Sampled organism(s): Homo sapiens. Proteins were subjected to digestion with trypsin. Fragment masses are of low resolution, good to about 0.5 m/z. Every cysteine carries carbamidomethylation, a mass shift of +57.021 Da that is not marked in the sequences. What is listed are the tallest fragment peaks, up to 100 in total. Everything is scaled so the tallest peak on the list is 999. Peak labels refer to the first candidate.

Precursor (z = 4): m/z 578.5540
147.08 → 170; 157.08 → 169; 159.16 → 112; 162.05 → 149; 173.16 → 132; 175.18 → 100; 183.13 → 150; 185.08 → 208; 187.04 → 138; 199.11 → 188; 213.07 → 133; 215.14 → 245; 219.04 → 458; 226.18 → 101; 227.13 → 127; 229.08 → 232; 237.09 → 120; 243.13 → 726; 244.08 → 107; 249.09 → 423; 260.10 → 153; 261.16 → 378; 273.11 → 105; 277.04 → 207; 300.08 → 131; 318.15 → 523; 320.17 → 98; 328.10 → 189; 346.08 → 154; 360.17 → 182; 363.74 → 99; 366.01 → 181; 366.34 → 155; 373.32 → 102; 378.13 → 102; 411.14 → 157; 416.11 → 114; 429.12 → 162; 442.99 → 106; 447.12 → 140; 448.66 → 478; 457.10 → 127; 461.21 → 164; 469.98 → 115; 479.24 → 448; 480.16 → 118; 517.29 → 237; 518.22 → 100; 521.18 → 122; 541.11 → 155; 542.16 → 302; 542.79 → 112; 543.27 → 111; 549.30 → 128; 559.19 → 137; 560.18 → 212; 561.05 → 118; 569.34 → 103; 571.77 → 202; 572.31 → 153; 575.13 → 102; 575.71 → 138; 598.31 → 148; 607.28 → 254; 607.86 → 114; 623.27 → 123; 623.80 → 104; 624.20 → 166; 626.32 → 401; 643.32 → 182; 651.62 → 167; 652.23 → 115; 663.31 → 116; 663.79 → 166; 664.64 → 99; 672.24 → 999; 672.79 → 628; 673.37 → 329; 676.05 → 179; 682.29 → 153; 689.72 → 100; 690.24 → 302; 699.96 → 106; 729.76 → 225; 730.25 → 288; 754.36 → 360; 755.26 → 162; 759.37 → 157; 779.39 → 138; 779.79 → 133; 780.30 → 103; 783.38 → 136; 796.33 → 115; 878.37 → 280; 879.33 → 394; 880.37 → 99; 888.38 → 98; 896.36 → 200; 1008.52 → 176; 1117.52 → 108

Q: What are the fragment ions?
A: 147.08 y1, 219.04 b2-18, 237.09 b2, 260.10 y2, 366.01 b3, 448.66 y11^3, 461.21 b4-18, 479.24 b4, 480.16 b4 M+1, 517.29 y4, 518.22 y4 M+1, 623.80 y10^2, 626.32 b5, 672.24 y11^2, 729.76 y12^2, 754.36 b6, 755.26 b6 M+1, 759.37 y6, 779.39 y13^2, 1117.52 y9

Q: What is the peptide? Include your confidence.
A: VHEIFQVDPETEQEITRLK
Confidence: high

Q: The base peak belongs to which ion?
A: That peak, m/z 672.24, is y11^2: the last 11 residues (PETEQEITRLK), charge 2+.

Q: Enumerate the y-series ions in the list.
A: y1, y2, y4, y6, y9, y10, y11, y12 and y13.

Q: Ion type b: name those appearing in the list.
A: b2, b3, b4, b5 and b6.

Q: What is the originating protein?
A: Envoplakin (EVPL, Q92817), residues 1196 to 1214.